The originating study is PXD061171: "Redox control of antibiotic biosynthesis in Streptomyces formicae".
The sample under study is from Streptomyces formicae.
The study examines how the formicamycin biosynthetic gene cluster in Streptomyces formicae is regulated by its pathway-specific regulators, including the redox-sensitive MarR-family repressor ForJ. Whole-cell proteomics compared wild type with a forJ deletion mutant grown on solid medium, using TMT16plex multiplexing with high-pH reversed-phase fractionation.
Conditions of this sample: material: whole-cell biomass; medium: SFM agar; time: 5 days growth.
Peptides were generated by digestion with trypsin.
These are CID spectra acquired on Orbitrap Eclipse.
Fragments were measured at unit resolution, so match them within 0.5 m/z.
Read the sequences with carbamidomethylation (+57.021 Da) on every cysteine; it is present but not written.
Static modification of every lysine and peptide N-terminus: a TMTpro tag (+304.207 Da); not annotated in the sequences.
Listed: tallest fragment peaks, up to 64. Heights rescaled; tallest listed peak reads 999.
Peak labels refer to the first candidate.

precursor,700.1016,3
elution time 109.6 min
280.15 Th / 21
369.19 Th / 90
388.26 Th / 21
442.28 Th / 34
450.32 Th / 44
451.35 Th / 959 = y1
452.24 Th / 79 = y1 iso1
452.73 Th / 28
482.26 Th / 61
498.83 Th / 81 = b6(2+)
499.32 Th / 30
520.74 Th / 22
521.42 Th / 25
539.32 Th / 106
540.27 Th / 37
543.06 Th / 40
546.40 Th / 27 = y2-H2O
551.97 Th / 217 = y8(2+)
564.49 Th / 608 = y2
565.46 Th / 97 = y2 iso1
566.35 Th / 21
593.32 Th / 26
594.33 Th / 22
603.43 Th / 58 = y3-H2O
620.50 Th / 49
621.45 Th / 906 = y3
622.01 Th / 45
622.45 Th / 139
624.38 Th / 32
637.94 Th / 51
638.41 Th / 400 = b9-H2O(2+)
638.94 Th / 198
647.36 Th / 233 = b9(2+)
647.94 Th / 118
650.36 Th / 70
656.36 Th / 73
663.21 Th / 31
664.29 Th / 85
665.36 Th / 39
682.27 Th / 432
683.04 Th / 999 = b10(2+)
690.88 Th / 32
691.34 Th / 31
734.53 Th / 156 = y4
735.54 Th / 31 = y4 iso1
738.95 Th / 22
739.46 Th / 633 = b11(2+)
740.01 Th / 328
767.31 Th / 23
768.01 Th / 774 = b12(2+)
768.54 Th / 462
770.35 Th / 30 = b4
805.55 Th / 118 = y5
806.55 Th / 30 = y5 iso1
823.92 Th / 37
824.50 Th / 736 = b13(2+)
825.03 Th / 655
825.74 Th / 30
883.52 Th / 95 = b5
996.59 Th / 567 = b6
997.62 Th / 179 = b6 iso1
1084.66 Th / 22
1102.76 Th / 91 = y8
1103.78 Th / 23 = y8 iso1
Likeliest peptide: NFFGLIPTVAIGIK (0.99)
Modified residues: only the fixed ones
Chemical formula: C89[13C]14H166N18[15N]4O23
Precursor mass error: -0.8 ppm
Backbone bonds with an ion: 8 of 13
Taxon: Streptomyces formicae
Residues whose order the peaks leave open: N1-G4, P7-V9